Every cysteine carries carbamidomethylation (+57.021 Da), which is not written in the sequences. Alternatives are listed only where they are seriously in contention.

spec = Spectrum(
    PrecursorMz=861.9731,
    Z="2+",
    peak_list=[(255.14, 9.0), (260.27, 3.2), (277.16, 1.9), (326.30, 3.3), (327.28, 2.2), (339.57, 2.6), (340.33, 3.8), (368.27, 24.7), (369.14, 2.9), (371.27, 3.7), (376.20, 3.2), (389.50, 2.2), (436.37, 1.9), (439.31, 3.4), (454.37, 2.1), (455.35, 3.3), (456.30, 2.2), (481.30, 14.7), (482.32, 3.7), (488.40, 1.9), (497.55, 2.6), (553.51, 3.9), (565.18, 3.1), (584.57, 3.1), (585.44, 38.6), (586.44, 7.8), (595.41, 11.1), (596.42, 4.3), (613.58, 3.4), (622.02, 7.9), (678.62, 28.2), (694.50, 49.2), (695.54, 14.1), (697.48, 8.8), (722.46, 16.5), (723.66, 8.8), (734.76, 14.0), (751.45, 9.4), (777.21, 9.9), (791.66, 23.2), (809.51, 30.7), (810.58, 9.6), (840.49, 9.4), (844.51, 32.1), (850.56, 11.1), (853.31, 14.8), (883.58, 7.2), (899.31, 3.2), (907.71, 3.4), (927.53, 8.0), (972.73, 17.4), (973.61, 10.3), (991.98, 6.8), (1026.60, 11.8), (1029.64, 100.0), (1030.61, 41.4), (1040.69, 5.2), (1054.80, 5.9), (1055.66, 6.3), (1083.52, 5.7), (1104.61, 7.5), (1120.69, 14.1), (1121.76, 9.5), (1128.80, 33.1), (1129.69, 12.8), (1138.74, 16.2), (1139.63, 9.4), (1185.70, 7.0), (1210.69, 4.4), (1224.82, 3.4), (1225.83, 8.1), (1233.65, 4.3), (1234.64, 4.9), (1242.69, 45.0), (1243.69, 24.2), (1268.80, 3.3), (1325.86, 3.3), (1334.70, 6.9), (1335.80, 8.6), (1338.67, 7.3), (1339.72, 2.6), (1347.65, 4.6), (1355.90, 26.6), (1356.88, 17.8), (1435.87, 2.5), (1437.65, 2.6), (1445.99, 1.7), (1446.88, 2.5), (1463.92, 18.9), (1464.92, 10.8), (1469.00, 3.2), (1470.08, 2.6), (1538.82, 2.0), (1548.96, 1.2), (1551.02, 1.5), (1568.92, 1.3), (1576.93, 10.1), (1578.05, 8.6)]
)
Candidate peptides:
#1 [+26.0157]-DLILNVGYSHPVEIK: fairly high
Modified residues: an acetaldehyde adduct on the N-terminus | Mass error: -2.1 ppm | Cleavages seen: 14 of 14 | Protein's organism: Staphylococcus aureus | Precursor neutral mass: 1721.932 Da | Stretches of unproven order: none
Fragment assignments: b2 255.14, y2 260.27, a3 340.33, b3 368.27, b3 isotope 369.14, y3-H2O 371.27, b4 481.30, b4 isotope 482.32, y4 488.40, y5 585.44, y5 isotope 586.44, b5 595.41, b5 isotope 596.42, y11²⁺ 622.02, y12²⁺ 678.62, b6 694.50, b6 isotope 695.54, y6 722.46, b7 751.45, y14²⁺ 791.66, y7 809.51, y7 isotope 810.58, parent-H2O²⁺ 853.31, y8 972.73, y8 isotope 973.61, y9 1029.64, y9 isotope 1030.61, b10-H2O 1120.69, b10-H2O isotope 1121.76, y10 1128.80, y10 isotope 1129.69, b10 1138.74, b10 isotope 1139.63, y11-H2O 1224.82, y11 1242.69, y11 isotope 1243.69, b12 1334.70, y12 1355.90, y12 isotope 1356.88, a13 1435.87, b13-NH3 1446.88, b13 1463.92, b13 isotope 1464.92, y13 1469.00, y13 isotope 1470.08, b14 1576.93, b14 isotope 1578.05

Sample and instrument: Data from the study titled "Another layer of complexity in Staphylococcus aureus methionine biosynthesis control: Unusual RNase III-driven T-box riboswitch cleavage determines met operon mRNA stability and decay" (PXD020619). Origin (species): Staphylococcus aureus subsp. aureus str. Newman. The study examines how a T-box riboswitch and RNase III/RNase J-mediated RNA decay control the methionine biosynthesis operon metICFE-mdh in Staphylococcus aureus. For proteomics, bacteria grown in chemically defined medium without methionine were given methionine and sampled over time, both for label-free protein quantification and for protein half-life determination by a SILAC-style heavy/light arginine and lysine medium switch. The sample: strain: Newman; material: cells; medium: chemically defined medium without methionine; treatment: methionine addition after methionine deprivation; dose: 10 mM methionine. Protease used: trypsin. Fragment masses are of low resolution, good to about 0.5 m/z.